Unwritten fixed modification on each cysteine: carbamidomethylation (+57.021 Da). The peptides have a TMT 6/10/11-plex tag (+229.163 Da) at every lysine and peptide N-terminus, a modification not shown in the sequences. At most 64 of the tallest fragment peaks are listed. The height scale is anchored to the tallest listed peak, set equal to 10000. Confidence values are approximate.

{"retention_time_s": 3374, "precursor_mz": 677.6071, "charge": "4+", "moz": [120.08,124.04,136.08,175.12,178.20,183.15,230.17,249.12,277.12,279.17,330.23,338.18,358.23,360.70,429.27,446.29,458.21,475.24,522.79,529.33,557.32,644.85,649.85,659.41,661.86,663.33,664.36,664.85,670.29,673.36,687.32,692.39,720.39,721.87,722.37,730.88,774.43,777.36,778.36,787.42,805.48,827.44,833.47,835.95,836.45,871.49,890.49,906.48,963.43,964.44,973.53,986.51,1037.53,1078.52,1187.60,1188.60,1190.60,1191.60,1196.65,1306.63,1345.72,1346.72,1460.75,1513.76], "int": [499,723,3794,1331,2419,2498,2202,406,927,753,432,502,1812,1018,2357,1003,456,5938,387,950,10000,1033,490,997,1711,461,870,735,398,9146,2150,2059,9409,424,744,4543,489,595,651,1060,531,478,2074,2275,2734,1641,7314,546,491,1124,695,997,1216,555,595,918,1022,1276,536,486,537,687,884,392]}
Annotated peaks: y1 +R 175.12 | y2 +Y 338.18 | y3 +H 475.24 | y5 +PD 687.32 | y6++ +K 522.79 | y8++ +PF 644.85 | y9 +G 1345.72 | y9++ 673.36 | y10 +N(+0.98) 1460.75 | y10++ 730.88 | y11++ +I 787.42 | y12++ +P 835.95 | b1 +Q 358.23 | b2 +A 429.27 | b3 +Q 557.32 | b4 +Y 720.39 | b5 +L 833.47 | b6 +G 890.49 | b7 +M(+15.99) 1037.53 | y3-NH3 458.21 | y5-NH3 670.29 | y9-H2O++ 664.36 | y9-NH3++ 664.85 | y10-H2O++ 721.87 | y10-NH3++ 722.37 | y12-NH3++ 827.44 | b7-CH4SO 973.53 | a1 330.23 | a3 529.33 | a4 692.39 | a5 805.48 | internal GPFK 659.41 | F immonium 120.08 | Y immonium 136.08 | intact tag 230.17 | y12++ M+1 836.45 | y9 M+1 1346.72
Putative peptide: QAQYLGM(+15.99)PIN(+0.98)GPFKPDHYR
Confidence: near certain, 99%
Calculated monoisotopic mass: 2706.3994 Da; Share of listed intensity explained: 77%; Residues the ladder does not order: P12-F13, P15-D16

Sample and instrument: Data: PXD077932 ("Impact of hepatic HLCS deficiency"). The origin of the sample is Mus musculus. The sample: run type: fraction series; material: liver; genotype: Hlcs floxed; time: 24 h fasted; tmt mix: eGFP-injected control and iCre-injected Hlcs liver knockout; fraction: 6. Proteolytic enzyme: trypsin. Spectra from Orbitrap Fusion Lumos, fragmentation method HCD.